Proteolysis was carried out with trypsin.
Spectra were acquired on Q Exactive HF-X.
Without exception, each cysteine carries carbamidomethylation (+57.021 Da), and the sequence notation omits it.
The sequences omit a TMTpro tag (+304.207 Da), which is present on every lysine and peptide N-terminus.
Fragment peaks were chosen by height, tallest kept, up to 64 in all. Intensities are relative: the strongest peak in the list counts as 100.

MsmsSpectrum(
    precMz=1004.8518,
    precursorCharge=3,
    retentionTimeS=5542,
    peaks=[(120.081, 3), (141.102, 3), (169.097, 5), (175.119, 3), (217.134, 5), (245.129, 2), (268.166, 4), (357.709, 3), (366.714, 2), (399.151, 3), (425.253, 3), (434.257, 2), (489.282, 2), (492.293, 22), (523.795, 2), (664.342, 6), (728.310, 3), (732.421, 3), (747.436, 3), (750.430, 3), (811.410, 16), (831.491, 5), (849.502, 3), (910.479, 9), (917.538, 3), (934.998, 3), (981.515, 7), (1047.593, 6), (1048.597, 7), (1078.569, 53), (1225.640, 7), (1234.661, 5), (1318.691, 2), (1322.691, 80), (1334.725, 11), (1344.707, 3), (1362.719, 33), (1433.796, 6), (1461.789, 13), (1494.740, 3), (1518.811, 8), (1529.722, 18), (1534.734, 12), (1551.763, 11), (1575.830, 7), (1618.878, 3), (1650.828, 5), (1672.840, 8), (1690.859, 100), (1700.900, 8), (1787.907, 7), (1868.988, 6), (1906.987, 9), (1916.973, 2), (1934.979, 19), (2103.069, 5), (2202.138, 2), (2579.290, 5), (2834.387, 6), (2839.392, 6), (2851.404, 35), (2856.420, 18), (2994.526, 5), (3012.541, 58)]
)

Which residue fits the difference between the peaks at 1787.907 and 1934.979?
The peaks are 147.072 apart, matching phenylalanine (F) with residue mass 147.068.

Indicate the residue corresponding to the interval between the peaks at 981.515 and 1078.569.
The observed gap, 97.054, agrees with the residue mass of proline (P), 97.053.

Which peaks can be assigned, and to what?
1690.859 -> b13; 1322.691 -> y12; 3012.541 -> precursor; 1078.569 -> y10; 1362.719 -> b9; 492.293 -> y4; 1934.979 -> b15; 811.410 -> y7; 1461.789 -> b10; 1534.734 -> y15-NH3; 1551.763 -> y15; 1334.725 -> a9; 1906.987 -> a15; 910.479 -> y8; 1672.840 -> b13-H2O; 1518.811 -> b11; 1787.907 -> b14; 981.515 -> y9; 1575.830 -> b12; 1225.640 -> y11; 664.342 -> y6; 1433.796 -> a10; 217.134 -> PF-CO internal; 169.097 -> PA internal; 1234.661 -> b8; 2579.290 -> y24; 2103.069 -> b17; 1650.828 -> y16; 268.166 -> PAV internal; 1344.707 -> b9-H2O; 917.538 -> b5; 175.119 -> y1; 120.081 -> Imm-F; 1494.740 -> y14; 141.102 -> PA-CO internal; 245.129 -> PF internal; 523.795 -> b6++; 1916.973 -> b15-H2O; 434.257 -> b1; 2202.138 -> b18

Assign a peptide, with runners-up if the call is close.
EVRVEESTQVGGDPFPAVFGDFLGR - 0.99

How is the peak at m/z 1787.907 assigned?
What appears at m/z 1787.907 is b14, namely the first 14 residues (EVRVEESTQVGGDP), charge 1+.

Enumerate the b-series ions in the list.
b1, b5, b6, b8, b9, b10, b11, b12, b13, b14, b15, b17 and b18.